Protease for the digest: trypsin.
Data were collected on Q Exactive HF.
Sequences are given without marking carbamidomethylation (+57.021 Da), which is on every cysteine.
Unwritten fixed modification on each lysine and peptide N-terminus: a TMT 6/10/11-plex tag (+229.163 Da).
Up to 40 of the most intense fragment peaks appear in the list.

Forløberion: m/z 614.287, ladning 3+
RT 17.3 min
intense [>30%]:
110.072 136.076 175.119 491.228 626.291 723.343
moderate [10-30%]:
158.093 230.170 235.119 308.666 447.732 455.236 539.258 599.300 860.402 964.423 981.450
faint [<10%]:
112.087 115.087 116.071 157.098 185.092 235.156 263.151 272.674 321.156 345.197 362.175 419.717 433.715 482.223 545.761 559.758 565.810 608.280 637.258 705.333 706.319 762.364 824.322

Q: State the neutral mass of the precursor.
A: From (m/z − 1.00728) × 3 we get 1839.839 Da.

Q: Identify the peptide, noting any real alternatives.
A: DRDYSDHPSGGSYR
Confidence: very strong

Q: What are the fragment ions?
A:
y1	175.119
y5	539.258
y6	626.291
y7	723.343
y7++	362.175
y8	860.402
b1	345.197
b3++	308.666
b5++	433.715
b6	981.450
b6++	491.228
b7++	559.758
b8++	608.280
y1-NH3	158.093
y2-NH3	321.156
y7-H2O	705.333
y7-NH3	706.319
b3-NH3	599.300
b4-NH3	762.364
b6-NH3	964.423
b6-H2O++	482.223
int(PS-CO)	157.098
int(PS)	185.092
int(HP)	235.119
imm(H)	110.072
imm(R-NH3)	112.087
imm(Y)	136.076
tag ion	230.170

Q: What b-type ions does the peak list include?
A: b1, b3, b5, b6, b7 and b8.

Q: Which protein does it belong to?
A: RNA-binding motif protein, X chromosome (Rbmx, Q9WV02), residues 269 to 282; number of other genes with the same peptide: 2.